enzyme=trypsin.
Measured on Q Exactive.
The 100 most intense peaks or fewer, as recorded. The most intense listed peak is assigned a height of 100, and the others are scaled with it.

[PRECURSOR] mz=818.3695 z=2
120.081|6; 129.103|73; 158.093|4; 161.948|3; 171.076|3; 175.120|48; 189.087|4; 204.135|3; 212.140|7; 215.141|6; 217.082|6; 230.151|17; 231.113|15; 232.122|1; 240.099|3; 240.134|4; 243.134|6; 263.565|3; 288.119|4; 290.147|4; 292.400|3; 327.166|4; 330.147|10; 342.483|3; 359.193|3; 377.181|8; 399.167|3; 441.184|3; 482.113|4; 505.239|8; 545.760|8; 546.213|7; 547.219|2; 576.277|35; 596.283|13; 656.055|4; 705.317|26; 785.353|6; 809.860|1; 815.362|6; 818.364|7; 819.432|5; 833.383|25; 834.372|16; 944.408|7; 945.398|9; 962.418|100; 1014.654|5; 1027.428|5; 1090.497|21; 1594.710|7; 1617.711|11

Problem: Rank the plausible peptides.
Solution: (-17.03)-QFADTKEQEAQSDR
ID confidence: secure

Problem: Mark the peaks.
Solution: imm(F) (120.081), y1-NH3 (158.093), y1 (175.120), int DT-CO (189.087), int TK-H2O (212.140), int DT (217.082), int TK (230.151), a2 (231.113), int ADT (288.119), y2 (290.147), b3 (330.147), int TKE (359.193), y3 (377.181), y4 (505.239), y9²⁺ (545.760), b5 (546.213), b5+i (547.219), y5 (576.277), y10²⁺ (596.283), y6 (705.317), b7-H2O (785.353), p-NH3²⁺ (809.860), y7-H2O (815.362), p²⁺ (818.364), y7 (833.383), y8-H2O (944.408), y8-NH3 (945.398), y8 (962.418)

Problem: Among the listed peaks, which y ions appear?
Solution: y1, y2, y3, y4, y5, y6, y7, y8, y9 and y10.

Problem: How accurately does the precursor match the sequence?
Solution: Theoretical m/z 818.3659; mass error +4.4 ppm.

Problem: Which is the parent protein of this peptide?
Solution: P83100 family protein (HMPREF9195_00864, A0AA87NV34, Treponema medium), residues 391 to 404.

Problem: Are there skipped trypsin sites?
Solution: 1, located after K6.